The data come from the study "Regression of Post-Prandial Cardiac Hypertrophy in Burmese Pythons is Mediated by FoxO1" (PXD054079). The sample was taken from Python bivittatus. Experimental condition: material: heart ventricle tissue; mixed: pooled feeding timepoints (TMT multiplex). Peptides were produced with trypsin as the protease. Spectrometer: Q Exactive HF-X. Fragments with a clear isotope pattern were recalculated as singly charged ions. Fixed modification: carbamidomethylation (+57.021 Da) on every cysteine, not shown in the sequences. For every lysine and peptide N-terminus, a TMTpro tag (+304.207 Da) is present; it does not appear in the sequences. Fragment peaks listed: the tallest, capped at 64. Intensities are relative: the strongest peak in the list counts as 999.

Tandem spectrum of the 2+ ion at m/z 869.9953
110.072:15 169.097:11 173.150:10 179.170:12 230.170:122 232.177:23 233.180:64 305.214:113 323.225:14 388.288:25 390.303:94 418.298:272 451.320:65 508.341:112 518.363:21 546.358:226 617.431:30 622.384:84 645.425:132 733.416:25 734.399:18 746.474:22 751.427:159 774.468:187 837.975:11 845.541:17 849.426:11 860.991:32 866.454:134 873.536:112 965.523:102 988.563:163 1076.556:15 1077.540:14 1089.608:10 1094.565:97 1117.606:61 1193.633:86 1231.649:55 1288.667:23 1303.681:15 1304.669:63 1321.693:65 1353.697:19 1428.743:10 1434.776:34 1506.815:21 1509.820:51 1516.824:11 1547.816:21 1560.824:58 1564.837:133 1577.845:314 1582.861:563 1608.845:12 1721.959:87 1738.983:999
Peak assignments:
305.214,tag ion
390.303,a1
418.298,b1
451.320,y1
508.341,y2
518.363,a2
546.358,b2
617.431,a3
622.384,y3
645.425,b3
733.416,y4-18
734.399,y4-17
746.474,a4
751.427,y4
774.468,b4
845.541,a5
849.426,y5-17
860.991,p-18^2
866.454,y5
873.536,b5
965.523,y6
988.563,b6
1076.556,y7-18
1077.540,y7-17
1089.608,a7
1094.565,y7
1117.606,b7
1193.633,y8
1231.649,b8
1288.667,b9
1303.681,y9-18
1304.669,y9-17
1321.693,y9
1738.983,p
Suggested sequence: LQVEVDENGK (near certain, 99%)
PTMs: only the fixed ones | Precursor mass error: +0.1 ppm | Matched intensity: 69% | Bond coverage: 9 of 9 | Protein: Iron-sulfur cluster assembly enzyme ISCU (ISCU, A0A9F2R1R6) | Residues: 70-79 | Observed mass: 1737.976 Da